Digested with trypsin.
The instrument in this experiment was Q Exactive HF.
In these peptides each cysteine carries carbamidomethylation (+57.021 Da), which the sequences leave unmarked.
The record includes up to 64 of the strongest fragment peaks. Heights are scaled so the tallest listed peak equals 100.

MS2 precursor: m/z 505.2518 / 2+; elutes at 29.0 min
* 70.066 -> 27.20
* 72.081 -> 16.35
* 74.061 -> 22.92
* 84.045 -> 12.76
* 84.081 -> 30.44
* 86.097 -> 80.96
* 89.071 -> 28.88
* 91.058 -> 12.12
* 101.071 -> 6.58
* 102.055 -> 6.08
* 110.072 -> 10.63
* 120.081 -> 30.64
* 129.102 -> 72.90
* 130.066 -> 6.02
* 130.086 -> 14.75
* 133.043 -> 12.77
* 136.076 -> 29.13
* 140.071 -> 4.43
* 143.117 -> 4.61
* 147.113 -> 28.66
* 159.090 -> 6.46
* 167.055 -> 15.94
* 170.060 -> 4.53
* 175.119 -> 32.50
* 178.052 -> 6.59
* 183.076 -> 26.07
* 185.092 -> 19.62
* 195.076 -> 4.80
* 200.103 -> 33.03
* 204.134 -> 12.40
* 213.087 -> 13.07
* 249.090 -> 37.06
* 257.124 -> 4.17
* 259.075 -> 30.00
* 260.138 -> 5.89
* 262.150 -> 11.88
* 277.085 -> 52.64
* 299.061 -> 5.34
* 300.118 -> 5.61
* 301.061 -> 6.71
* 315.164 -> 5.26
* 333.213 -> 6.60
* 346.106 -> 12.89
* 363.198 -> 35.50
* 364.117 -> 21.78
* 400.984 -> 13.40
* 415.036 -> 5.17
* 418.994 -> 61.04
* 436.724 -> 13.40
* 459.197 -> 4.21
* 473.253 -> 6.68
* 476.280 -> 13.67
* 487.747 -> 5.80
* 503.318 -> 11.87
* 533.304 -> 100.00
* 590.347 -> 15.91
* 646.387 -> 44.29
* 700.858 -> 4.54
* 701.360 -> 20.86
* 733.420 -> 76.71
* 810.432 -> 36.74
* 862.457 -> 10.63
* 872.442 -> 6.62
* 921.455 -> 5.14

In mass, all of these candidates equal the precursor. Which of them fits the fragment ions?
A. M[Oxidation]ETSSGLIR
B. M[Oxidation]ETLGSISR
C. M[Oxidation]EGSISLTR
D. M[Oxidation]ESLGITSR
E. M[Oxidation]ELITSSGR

(D)
Matched b and y ions by option: 4 for A, 5 for B, 5 for C, 10 for D and 4 for E.

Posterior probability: 0.99
Peak annotations: {"533.30": "y5", "86.10": "Imm-L/I", "733.42": "y7", "277.09": "b2", "646.39": "y6", "249.09": "a2", "363.20": "y3", "175.12": "y1", "259.08": "b2-H2O", "74.06": "Imm-T", "364.12": "b3", "476.28": "y4", "213.09": "b2-CH4SO", "346.11": "b3-H2O", "84.05": "Imm-E-H2O", "262.15": "y2", "862.46": "y8", "473.25": "precursor-CH4SO(2+)", "102.06": "Imm-E", "300.12": "b3-CH4SO"}
Further peaks fit a co-eluting peptide: AQGYSGLSVK (2+), giving y1 147.11, b2 200.10, b3 257.12, y3 333.21, y5 503.32, y6 590.35, y8 810.43